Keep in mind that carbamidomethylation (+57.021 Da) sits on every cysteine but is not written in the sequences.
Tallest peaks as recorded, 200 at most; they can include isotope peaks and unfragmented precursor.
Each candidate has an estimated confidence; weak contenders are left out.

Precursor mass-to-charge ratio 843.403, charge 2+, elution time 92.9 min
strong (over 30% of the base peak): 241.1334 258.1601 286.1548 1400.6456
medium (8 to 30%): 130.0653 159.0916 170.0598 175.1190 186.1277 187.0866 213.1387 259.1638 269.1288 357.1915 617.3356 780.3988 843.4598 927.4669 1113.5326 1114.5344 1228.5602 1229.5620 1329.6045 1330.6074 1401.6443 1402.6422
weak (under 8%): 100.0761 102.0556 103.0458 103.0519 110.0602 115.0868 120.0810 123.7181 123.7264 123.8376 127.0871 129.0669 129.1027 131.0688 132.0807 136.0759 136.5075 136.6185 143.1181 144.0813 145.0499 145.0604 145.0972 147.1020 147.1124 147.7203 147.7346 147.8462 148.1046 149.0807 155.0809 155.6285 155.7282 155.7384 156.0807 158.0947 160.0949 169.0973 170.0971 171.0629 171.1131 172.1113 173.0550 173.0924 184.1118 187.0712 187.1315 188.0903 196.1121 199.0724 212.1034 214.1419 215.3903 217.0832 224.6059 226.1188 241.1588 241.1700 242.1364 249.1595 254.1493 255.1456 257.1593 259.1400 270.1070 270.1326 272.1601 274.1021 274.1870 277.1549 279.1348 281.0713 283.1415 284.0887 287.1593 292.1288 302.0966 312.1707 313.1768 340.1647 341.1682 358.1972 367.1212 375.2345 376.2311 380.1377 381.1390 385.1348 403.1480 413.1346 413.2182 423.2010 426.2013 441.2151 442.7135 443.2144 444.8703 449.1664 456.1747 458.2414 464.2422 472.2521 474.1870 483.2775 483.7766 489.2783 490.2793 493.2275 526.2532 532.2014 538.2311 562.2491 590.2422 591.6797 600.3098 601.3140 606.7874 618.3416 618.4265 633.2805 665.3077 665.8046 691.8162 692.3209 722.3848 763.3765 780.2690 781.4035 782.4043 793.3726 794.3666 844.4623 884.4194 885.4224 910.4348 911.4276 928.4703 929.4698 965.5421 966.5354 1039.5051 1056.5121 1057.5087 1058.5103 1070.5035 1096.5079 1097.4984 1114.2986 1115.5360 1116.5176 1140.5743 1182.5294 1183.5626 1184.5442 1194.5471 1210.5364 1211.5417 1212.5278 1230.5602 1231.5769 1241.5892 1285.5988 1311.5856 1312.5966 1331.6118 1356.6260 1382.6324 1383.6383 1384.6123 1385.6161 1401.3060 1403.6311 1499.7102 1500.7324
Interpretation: WVATN(+0.98)GEFYQNTVR (99%)
PTMs: deamidation on N5 | Molecular formula: C76H108N20O24 | Share of listed intensity explained: 66% | Bonds covered: 13 of 13 | Precursor neutral mass: 1684.791 Da | Order taken from the database: none
Fragment annotation:
102.0556  imm E
120.0810  imm F
136.0759  imm Y
143.1181  int(VA-CO)
145.0604  int(N(+0.98)G-CO)
145.0972  int(AT-CO)
155.0809  int(AT-H2O)
158.0947  y1-NH3
159.0916  imm W
160.0949  imm W iso1
171.1131  int(VA)
173.0550  int(N(+0.98)G)
173.0924  int(AT)
175.1190  y1
187.0712  int(GE)
199.0724  int(TN(+0.98)-H2O)
217.0832  int(TN(+0.98))
254.1493  int(VAT-H2O)
257.1593  y2-NH3
258.1601  a2
259.1638  a2 iso1
272.1601  int(VAT)
274.1021  int(TN(+0.98)G)
274.1870  y2
284.0887  int(N(+0.98)GE-H2O)
286.1548  b2
287.1593  b2 iso1
292.1288  int(YQ)
302.0966  int(N(+0.98)GE)
357.1915  b3
358.1972  b3 iso1
375.2345  y3
403.1480  int(TN(+0.98)GE)
449.1664  int(N(+0.98)GEF)
458.2414  b4
464.2422  y7++
472.2521  y4-NH3
489.2783  y4
490.2793  y4 iso1
600.3098  y5-NH3
601.3140  y5-NH3 iso1
617.3356  y5
618.3416  y5 iso1
665.3077  y11++
665.8046  y11++ iso1
691.8162  y12-H2O++
763.3765  y6-NH3
780.3988  y6
781.4035  y6 iso1
782.4043  y6 iso2
910.4348  y7-NH3
927.4669  y7
928.4703  y7 iso1
929.4698  y7 iso2
1056.5121  y8
1057.5087  y8 iso1
1058.5103  y8 iso2
1096.5079  y9-NH3
1113.5326  y9
1114.5344  y9 iso1
1115.5360  y9 iso2
1211.5417  y10-NH3
1228.5602  y10
1229.5620  y10 iso1
1230.5602  y10 iso2
1329.6045  y11
1330.6074  y11 iso1
1331.6118  y11 iso2
1382.6324  y12-H2O
1383.6383  y12-H2O iso1
1400.6456  y12
1401.6443  y12 iso1
1402.6422  y12 iso2
1499.7102  y13

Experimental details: Species: Chlamydomonas reinhardtii. Sample details: strain: 21gr (CC-1690, mt+); genotype: wild type; material: cilia. Protein cleavage by trypsin. Instrument: Q Exactive HF (fragmentation by HCD).